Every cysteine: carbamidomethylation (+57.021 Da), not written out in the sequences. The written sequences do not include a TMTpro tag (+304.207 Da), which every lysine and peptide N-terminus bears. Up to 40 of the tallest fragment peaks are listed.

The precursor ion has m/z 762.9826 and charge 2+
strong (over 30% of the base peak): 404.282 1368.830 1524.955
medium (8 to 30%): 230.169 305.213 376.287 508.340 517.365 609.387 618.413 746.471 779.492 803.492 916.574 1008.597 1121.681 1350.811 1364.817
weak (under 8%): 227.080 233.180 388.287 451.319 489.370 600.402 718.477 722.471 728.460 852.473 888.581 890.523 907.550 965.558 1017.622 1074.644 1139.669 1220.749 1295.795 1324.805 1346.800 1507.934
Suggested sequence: VITQGITGK [very high]
PTMs: only the fixed ones; Molecular formula: C56[13C]14H123N13[15N]4O19; Error: -1.7 ppm; Explained intensity: 69%; Order taken from the database: none
Annotation:
- 305.213: cleaved tag
- 376.287: a1
- 404.282: b1
- 451.319: y1
- 489.370: a2
- 508.340: y2
- 517.365: b2
- 600.402: b3-H2O
- 609.387: y3
- 618.413: b3
- 718.477: a4
- 722.471: y4
- 728.460: b4-H2O
- 746.471: b4
- 779.492: y5
- 803.492: b5
- 888.581: a6
- 890.523: y6-NH3
- 907.550: y6
- 916.574: b6
- 1008.597: y7
- 1017.622: b7
- 1074.644: b8
- 1121.681: y8
- 1524.955: p

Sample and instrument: Proteins were digested with trypsin. MS/MS acquired on Orbitrap Exploris 480. Multiply charged fragments may be listed at their singly charged m/z, since the data were charge-deconvoluted.